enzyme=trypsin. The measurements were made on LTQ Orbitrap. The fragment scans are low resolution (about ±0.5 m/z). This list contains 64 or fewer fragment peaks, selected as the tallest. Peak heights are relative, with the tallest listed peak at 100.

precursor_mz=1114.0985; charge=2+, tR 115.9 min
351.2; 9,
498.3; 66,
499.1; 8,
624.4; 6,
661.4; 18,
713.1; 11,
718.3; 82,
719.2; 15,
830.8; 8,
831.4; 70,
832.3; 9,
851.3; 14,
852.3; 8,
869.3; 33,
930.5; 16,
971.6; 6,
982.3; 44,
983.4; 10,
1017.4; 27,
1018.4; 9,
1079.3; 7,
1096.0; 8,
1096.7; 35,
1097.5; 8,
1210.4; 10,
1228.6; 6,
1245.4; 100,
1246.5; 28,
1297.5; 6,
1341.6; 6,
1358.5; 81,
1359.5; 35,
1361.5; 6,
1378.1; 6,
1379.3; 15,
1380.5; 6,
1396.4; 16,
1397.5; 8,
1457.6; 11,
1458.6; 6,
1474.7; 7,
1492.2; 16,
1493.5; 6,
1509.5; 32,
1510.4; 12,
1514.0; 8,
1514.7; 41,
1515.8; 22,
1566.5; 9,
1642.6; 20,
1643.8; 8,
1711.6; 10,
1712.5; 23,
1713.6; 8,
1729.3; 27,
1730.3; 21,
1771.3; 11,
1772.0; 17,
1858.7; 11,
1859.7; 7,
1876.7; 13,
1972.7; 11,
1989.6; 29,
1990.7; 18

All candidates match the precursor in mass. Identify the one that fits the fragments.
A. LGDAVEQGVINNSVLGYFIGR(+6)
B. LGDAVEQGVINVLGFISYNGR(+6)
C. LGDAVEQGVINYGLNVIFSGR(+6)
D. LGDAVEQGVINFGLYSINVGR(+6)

Candidate A. Ion types: b and y; matched: 26 for A, 13 for B, 12 for C and 12 for D.

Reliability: 99%
Annotated peaks: y(3)+ = 351.2; y(4)+ = 498.3; y(4)+ M+1 = 499.1; y(5)+ = 661.4; b(7)+ = 713.1; y(6)+ = 718.3; y(6)+ M+1 = 719.2; y(7)+ = 831.4; y(7)+ M+1 = 832.3; b(9)-H2O+ = 851.3; b(9)+ = 869.3; y(8)+ = 930.5; y(18)++ = 971.6; b(10)+ = 982.3; b(10)+ M+1 = 983.4; y(9)+ = 1017.4; y(9)+ M+1 = 1018.4; b(11)-NH3+ = 1079.3; b(11)+ = 1096.7; b(11)+ M+1 = 1097.5; b(12)+ = 1210.4; y(11)-NH3+ = 1228.6; y(11)+ = 1245.4; y(11)+ M+1 = 1246.5; b(13)+ = 1297.5; y(12)-NH3+ = 1341.6; y(12)+ = 1358.5; y(12)+ M+1 = 1359.5; b(14)+ = 1396.4; b(14)+ M+1 = 1397.5; y(13)+ = 1457.6; y(13)+ M+1 = 1458.6; b(15)+ = 1509.5; b(15)+ M+1 = 1510.4; y(14)+ = 1514.7; y(14)+ M+1 = 1515.8; b(16)+ = 1566.5; y(15)+ = 1642.6; y(15)+ M+1 = 1643.8; b(17)-H2O+ = 1711.6; y(16)+ = 1772.0; b(18)-H2O+ = 1858.7; b(18)+ = 1876.7; b(19)-NH3+ = 1972.7